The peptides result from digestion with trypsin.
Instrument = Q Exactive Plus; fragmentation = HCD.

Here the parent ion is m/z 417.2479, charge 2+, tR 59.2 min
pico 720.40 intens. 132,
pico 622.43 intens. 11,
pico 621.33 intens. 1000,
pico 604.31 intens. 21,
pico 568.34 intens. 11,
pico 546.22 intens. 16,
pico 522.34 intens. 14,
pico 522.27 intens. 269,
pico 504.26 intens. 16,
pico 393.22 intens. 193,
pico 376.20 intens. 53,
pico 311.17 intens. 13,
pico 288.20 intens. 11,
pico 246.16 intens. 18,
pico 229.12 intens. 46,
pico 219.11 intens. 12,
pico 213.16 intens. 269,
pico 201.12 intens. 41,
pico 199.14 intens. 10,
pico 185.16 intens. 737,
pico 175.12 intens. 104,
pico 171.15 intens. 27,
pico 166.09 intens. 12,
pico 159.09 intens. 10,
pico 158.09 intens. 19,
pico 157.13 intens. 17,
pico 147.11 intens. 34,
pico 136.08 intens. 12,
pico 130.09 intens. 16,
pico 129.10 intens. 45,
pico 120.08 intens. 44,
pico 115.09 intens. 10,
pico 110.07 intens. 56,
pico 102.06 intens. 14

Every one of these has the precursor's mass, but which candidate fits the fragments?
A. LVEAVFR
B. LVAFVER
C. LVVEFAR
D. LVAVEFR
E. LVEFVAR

LVVEFAR, option C. b and y ions matched in the spectrum: 5 for A, 5 for B, 8 for C, 5 for D and 6 for E.

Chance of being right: 0.99
Peak labels:
175.12 y1
246.16 y2
393.22 y3
522.27 y4
621.33 y5
311.17 y5²⁺
720.40 y6
213.16 b2
158.09 y1-NH3
376.20 y3-NH3
504.26 y4-H2O
604.31 y5-NH3
185.16 a2
171.15 int. VV-CO
199.14 int. VV
201.12 int. VE-CO
219.11 int. FA
229.12 int. VE
102.06 imm(E)
120.08 imm(F)